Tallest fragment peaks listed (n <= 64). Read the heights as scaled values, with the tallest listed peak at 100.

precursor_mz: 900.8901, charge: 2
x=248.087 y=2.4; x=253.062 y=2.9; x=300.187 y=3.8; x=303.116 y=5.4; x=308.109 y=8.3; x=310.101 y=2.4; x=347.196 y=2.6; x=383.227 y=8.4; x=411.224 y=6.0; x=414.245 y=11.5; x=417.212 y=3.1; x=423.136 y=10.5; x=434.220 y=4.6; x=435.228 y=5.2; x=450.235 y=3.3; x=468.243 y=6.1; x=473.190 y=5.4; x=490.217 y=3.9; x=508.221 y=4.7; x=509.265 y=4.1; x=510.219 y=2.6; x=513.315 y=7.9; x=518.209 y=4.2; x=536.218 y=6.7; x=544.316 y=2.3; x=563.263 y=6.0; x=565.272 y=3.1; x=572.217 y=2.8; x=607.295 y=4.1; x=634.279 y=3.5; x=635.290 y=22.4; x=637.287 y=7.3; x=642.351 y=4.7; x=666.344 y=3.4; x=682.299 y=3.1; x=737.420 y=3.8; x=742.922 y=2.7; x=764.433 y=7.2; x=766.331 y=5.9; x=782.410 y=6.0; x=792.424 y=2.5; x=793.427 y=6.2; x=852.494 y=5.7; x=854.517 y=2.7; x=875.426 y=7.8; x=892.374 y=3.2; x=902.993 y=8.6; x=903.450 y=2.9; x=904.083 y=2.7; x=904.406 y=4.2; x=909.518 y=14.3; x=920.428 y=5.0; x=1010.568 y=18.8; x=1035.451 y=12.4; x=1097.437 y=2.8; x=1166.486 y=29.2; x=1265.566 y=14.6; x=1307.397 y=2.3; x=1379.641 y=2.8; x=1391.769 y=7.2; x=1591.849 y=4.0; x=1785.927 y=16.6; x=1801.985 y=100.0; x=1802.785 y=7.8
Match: C[+119.0041]LSLVMDDEIESEAK (confidence 0.85); or something unlisted (confidence 0.15)
Mods: cysteinylation on C1
Molecular formula: C72H121N17O30S3
Monoisotopic mass: 1799.7627 Da
Mass error: +1.6 ppm
Cleavages seen: 8 of 14
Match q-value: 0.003
Protein: Nexilin (NEXN, Q0ZGT2)
Location: 224-238
Residues whose order the peaks leave open: C1-S3, D8-I10, E13-K15
Explained peaks:
| m/z | ion |
|---|---|
| 308.109 | a2 |
| 347.196 | y3 |
| 423.136 | b3 |
| 434.220 | y4 |
| 473.190 | internal-DDEI |
| 518.209 | b4-H2O |
| 536.218 | b4 |
| 563.263 | y5 |
| 607.295 | a5 |
| 635.290 | b5 |
| 766.331 | b6 |
| 892.374 | prec-NH3++ |
| 920.428 | y8 |
| 1035.451 | y9 |
| 1166.486 | y10 |
| 1265.566 | y11 |

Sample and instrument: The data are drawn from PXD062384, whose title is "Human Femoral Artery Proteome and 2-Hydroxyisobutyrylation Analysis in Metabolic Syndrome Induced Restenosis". Species sampled: Homo sapiens. Peptides were generated by digestion with trypsin. The mass spectrometer used for acquisition was timsTOF Pro. Note that fragments of known charge are reported as if singly charged.